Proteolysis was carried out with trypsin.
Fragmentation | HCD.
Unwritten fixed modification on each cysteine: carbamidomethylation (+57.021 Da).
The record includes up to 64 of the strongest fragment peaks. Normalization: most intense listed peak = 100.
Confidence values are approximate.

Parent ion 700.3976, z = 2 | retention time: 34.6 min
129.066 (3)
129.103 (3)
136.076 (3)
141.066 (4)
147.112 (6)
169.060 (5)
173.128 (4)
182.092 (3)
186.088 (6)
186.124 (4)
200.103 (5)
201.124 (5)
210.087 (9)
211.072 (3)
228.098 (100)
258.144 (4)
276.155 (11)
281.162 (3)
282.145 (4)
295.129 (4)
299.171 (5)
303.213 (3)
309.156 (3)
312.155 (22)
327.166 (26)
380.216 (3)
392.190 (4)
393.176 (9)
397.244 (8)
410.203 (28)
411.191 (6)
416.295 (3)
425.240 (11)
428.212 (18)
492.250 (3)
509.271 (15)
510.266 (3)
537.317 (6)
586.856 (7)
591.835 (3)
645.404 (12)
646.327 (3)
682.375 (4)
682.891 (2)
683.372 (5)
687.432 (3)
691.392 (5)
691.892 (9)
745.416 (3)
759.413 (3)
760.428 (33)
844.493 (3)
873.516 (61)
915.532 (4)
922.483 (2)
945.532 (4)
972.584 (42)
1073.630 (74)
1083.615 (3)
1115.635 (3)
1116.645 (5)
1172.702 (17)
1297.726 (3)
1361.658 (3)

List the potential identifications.
1) [+42.0106]-ANVTVLDTQIRK (secure, 99%)

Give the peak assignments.
b2 (228.098) | y9 (1073.630) | y7 (873.516) | y8 (972.584) | y6 (760.428) | b4-H2O (410.203) | b3 (327.166) | b4 (428.212) | y10 (1172.702) | b5-H2O (509.271) | y5 (645.404) | precursor-NH3 2+ (691.892) | b2-H2O (210.087) | y10 2+ (586.856) | y1 (147.112) | b4-NH3 (411.191) | y9 2+ (537.317) | a2 (200.103) | precursor-H2O 2+ (691.392) | VT internal (201.124) | a3 (299.171) | VT-CO internal (173.128) | b3-H2O (309.156) | y3 (416.295) | y1-H2O (129.103) | y2 (303.213) | b2-NH3 (211.072)